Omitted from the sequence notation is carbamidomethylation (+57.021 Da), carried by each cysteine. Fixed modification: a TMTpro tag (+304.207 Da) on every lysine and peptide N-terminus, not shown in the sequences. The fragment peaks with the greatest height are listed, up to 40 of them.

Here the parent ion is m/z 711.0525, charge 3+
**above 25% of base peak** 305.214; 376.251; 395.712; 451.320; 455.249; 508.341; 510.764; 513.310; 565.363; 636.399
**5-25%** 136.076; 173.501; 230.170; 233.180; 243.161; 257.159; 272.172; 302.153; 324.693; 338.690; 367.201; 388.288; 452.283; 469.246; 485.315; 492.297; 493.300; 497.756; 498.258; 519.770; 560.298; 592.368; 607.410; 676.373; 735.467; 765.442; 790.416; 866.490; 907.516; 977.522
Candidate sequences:
1) AHYGGFTVQTEANK [99%]
Cleavages seen: 12 of 13
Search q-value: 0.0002
Protein match: Fibrinogen beta chain (Fgb, P14480)
Precursor neutral mass: 2130.136 Da
Order not shown by the fragments: V8-Q9
Interpreted peaks: 136.08 is imm. Y, 257.16 is b2++, 305.21 is whole tag, 338.69 is b3++, 367.20 is b4++, 376.25 is b1, 395.71 is b5++, 451.32 is y1, 469.25 is b6++, 485.32 is a2, 510.76 is b7-H2O++, 513.31 is b2, 519.77 is b7++, 560.30 is b8-H2O++, 565.36 is y2, 636.40 is y3, 676.37 is b3, 765.44 is y4, 790.42 is b5, 866.49 is y5, 977.52 is y6-NH3

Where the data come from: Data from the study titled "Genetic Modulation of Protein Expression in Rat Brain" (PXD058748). Sample origin: Rattus norvegicus. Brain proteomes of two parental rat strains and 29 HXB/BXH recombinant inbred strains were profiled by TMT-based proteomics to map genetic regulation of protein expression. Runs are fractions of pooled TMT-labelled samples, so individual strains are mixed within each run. The sample: material: whole brain. Digestion was done with trypsin. Spectra were acquired by HCD fragmentation; the instrument was Orbitrap Fusion.